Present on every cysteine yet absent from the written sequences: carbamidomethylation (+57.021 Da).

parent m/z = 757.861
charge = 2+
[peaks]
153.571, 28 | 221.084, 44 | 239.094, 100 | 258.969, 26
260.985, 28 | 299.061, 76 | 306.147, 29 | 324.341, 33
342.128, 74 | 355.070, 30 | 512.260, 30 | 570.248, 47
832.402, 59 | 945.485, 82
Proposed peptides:
1. [Gln->pyro-Glu]-QTEVELAQCQTPK (0.90)
Chemical formula: C63H103N17O24S
Theoretical neutral mass: 1513.7083 Da
Intensity explained: 38%
Bond coverage: 3 of 12
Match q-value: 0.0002
Protein: Signal recognition particle subunit SRP68 (srpa-68, Q20822)
Position in protein: 292-304
Taxon: Caenorhabditis elegans
Measured neutral mass: 1513.707 Da
Order taken from the database: Q1-E3, V4-E5, A7-K13
Interpreted peaks: b3 = 342.128, b5 = 570.248, y7 = 832.402, y8 = 945.485

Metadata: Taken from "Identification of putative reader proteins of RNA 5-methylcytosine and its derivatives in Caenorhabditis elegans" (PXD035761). Source species: Caenorhabditis elegans. Enzyme: trypsin. The instrument used was Q Exactive. Multiply charged fragments may be listed at their singly charged m/z, since the data were charge-deconvoluted.